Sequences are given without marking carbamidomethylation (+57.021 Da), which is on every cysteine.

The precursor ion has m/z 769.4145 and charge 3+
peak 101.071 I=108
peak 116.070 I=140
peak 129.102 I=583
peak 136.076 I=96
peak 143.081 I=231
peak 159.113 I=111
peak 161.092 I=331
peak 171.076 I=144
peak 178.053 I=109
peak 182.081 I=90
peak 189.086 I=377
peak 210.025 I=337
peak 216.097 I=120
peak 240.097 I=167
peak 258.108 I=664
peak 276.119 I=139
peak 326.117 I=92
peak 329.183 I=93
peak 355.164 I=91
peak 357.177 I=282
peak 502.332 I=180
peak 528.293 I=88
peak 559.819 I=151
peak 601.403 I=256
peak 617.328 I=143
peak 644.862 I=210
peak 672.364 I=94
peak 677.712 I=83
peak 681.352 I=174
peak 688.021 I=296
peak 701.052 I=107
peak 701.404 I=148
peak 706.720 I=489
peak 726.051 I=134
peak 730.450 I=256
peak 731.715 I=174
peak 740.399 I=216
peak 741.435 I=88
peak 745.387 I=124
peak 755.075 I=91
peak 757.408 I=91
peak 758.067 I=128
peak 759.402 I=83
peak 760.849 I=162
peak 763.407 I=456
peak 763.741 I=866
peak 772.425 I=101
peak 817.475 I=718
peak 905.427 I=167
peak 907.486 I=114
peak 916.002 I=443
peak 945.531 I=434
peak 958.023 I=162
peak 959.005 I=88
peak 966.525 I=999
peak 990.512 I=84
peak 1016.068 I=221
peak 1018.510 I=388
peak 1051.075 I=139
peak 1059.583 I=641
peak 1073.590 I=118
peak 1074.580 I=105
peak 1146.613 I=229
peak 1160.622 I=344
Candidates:
  STSVTGSREIKSQQSEVTRIL (very high)
Modifications: none; Calculated monoisotopic mass: 2305.2238 Da; Precursor error: -0.9 ppm; Share of listed intensity explained: 74%; Bonds covered: 14 of 20; Neutral mass: 2305.222 Da; Order not shown by the fragments: G6-E9, T18-L21
Peaks accounted for:
502.332  y4
601.403  y5
730.450  y6
817.475  y7
945.531  y8
1073.590  y9
1160.622  y10
644.862  y11++
701.404  y12++
916.002  y16++
966.525  y17++
1016.068  y18++
677.712  y18+++
1059.583  y19++
706.720  y19+++
740.399  y20+++
189.086  b2
276.119  b3
905.427  b9
1018.510  b10
1146.613  b11
617.328  b12++
681.352  b13++
745.387  b14++
528.293  y9-H2O++
757.408  y13-NH3++
907.486  y16-NH3++
958.023  y17-NH3++
1051.075  y19-NH3++
171.076  b2-H2O
258.108  b3-H2O
357.177  b4-H2O
161.092  a2
990.512  a10
763.407  precursor-H2O+++
763.741  precursor-NH3+++
216.097  internal SQ
101.071  Imm-Q

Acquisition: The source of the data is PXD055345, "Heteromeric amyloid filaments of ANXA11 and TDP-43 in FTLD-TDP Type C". Species: Homo sapiens. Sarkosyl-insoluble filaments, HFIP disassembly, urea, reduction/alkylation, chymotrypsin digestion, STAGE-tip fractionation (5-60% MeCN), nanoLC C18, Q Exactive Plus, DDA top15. Recorded for this sample: material: prefrontal cortex, sarkosyl-insoluble filament extract; clinical group: FTLD-TDP type C; extract: sarkosyl-insoluble, chymotrypsin digest; fraction: 4. The digest was prepared with chymotrypsin. Fragment spectra were generated by HCD and measured on Q Exactive Plus.